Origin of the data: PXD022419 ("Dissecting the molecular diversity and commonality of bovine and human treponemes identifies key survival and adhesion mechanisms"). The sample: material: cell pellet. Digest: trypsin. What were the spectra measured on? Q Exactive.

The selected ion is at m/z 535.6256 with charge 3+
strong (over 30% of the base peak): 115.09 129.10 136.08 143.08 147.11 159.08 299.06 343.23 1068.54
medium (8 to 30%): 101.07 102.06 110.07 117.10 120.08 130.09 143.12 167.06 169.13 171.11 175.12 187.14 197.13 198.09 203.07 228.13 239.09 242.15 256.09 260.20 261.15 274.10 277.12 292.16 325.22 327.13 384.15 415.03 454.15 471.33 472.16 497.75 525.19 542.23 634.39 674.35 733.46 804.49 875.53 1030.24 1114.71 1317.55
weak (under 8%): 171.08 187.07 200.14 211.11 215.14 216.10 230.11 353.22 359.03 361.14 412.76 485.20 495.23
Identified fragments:
147.11  y1+ +K
343.23  y3+ +PV
471.33  y4+ +K
634.39  y5+ +Y
733.46  y6+ +V
804.49  y7+ +A
875.53  y8+ +A
143.08  b2+ +AA
242.15  b3+ +V
129.10  y1-H2O+
130.09  y1-NH3+
325.22  y3-H2O+
115.09  a2+
230.11  SAA internal
256.09  SAD-H2O internal
274.10  SAD internal
361.14  SADS internal
101.07  imm. Q
136.08  imm. Y
Proposed peptides:
#1 AAVQSADSAAVYKPVK: secure, 99%
PTMs: none
Calculated monoisotopic mass: 1603.8570 Da
Precursor error: -1.2 ppm
Backbone bonds with an ion: 9 of 15
Order taken from the database: Q4-S8, P14-V15